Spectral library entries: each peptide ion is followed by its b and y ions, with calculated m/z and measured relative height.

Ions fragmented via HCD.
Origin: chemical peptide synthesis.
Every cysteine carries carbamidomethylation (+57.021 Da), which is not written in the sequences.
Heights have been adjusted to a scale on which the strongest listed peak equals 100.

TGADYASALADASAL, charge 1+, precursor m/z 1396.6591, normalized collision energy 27
159.08 1 b_2
230.11 2 b_3
290.17 1 y_3
345.14 14 b_4
361.21 1 y_4
476.24 4 y_5
508.20 15 b_5
547.27 4 y_6
579.24 38 b_6
660.36 16 y_7
666.27 23 b_7
731.39 10 y_8
737.31 76 b_8
818.43 13 y_9
850.39 100 b_9
889.46 5 y_10
921.43 60 b_10
1036.46 72 b_11
1052.53 2 y_11
1107.50 64 b_12
1194.53 30 b_13
1265.56 16 b_14

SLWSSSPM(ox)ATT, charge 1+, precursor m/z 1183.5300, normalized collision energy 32
201.12 2 b_2
221.11 1 y_2
292.15 1 y_3
387.20 6 b_3
439.19 4 y_4
474.23 8 b_4
536.24 100 y_5
561.27 1 b_5
623.27 9 y_6
648.30 3 b_6
710.30 1 y_7
797.33 1 y_8
892.39 1 b_8
963.42 1 b_9
983.41 3 y_9
1064.47 1 b_10

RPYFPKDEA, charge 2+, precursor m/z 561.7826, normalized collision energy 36
219.10 2 y_2
254.16 7 b_2
331.18 1 b_5(2+)
334.12 2 y_3
395.22 1 b_6(2+)
417.22 25 b_3
452.74 32 b_7(2+)
462.22 5 y_4
517.26 10 b_8(2+)
559.27 13 y_5
564.29 100 b_4
661.35 11 b_5
706.34 2 y_6
789.44 29 b_6
869.40 1 y_7
904.47 15 b_7
966.46 2 y_8

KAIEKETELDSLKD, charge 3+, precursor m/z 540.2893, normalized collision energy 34
134.04 16 y_1
200.14 14 b_2
262.14 100 y_2
313.22 20 b_3
345.69 2 y_6(2+)
350.21 6 b_6(2+)
375.22 12 y_3
400.73 6 b_7(2+)
442.27 22 b_4
460.73 2 y_8(2+)
462.26 32 y_4
465.25 10 b_8(2+)
521.79 13 b_9(2+)
570.36 8 b_5
577.28 39 y_5
579.31 18 b_10(2+)
589.30 15 y_10(2+)
622.82 18 b_11(2+)
653.82 10 y_11(2+)
679.36 5 b_12(2+)
690.37 28 y_6
699.40 6 b_6
710.36 12 y_12(2+)
745.88 29 y_13(2+)
800.45 4 b_7
819.41 12 y_7
920.46 14 y_8
929.49 7 b_8
1042.58 3 b_9
1049.50 9 y_9
1157.60 2 b_10
1177.59 4 y_10
1244.64 5 b_11
1306.64 2 y_11

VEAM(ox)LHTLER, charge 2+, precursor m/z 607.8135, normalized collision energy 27
175.12 13 y_1
229.12 35 b_2
300.16 12 b_3
304.16 6 y_2
328.18 1 y_5(2+)
384.72 2 y_6(2+)
417.25 8 y_3
447.19 13 b_4
458.24 13 y_7(2+)
493.76 100 y_8(2+)
518.29 26 y_4
558.28 40 y_9(2+)
560.27 6 b_5
655.35 45 y_5
697.33 10 b_6
768.44 23 y_6
798.38 3 b_7
911.47 2 b_8
915.47 10 y_7
986.51 29 y_8
1040.51 6 b_9
1115.55 2 y_9

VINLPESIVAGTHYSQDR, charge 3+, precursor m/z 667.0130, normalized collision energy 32
175.12 11 y_1
213.16 43 b_2
290.15 2 y_2
327.20 87 b_3
403.18 2 y_6(2+)
418.20 2 y_3
440.29 7 b_4
453.71 1 y_7(2+)
482.22 2 y_8(2+)
505.24 10 y_4
517.74 6 y_9(2+)
567.27 10 y_10(2+)
623.81 4 y_11(2+)
667.33 23 y_12(2+)
668.30 16 y_5
731.85 8 y_13(2+)
753.41 1 b_7
780.38 100 y_14(2+)
805.36 13 y_6
836.92 8 y_15(2+)
893.94 6 y_16(2+)
906.41 7 y_7
950.48 1 y_17(2+)
963.43 39 y_8
1034.46 48 y_9
1133.53 36 y_10
1246.62 5 y_11
1333.65 10 y_12
1462.69 3 y_13
1559.74 8 y_14

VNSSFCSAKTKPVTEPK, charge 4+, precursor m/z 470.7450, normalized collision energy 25
147.11 14 y_1
187.11 3 y_3(2+)
214.12 28 b_2
244.17 51 y_2
335.69 21 y_6(2+)
449.24 10 y_12(3+)
474.26 5 y_4
498.27 23 y_13(3+)
527.28 19 y_14(3+)
546.27 5 b_15(3+)
549.83 4 y_10(2+)
556.29 100 y_15(3+)
578.62 4 b_16(3+)
593.35 10 y_11(2+)
594.30 44 y_16(3+)
670.38 25 y_6
673.36 26 y_12(2+)
746.90 25 y_13(2+)
790.41 22 y_14(2+)
833.93 5 y_15(2+)

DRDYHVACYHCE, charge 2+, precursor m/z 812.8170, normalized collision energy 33
308.09 65 y_2
429.20 32 b_7(2+)
445.15 100 y_3
509.21 69 b_8(2+)
590.75 31 b_9(2+)
659.28 73 b_10(2+)
687.28 55 b_5
755.30 21 y_11(2+)
768.24 35 y_5
786.35 57 b_6
839.28 47 y_6
857.39 44 b_7
938.35 16 y_7
1017.42 33 b_8
1180.48 62 b_9
1317.54 17 b_10

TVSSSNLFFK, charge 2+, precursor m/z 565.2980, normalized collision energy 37
147.11 17 y_1
201.12 100 b_2
288.16 4 b_3
294.18 34 y_2
441.25 44 y_3
554.33 11 y_4
668.38 6 y_5
755.41 11 y_6
842.44 12 y_7
929.47 63 y_8
1028.54 1 y_9

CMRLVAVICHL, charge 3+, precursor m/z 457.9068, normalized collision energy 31
132.10 6 y_1
224.59 21 b_3(2+)
269.16 100 y_2
271.64 7 y_4(2+)
281.14 17 b_4(2+)
292.08 2 b_2
330.67 12 b_5(2+)
366.19 11 b_6(2+)
429.19 74 y_3
448.18 52 b_3
540.82 3 y_9(2+)
542.28 63 y_4
561.26 78 b_4
606.34 5 y_10(2+)
641.34 30 y_5
660.33 49 b_5
712.38 28 y_6
731.37 84 b_6
830.44 23 b_7
943.52 3 b_8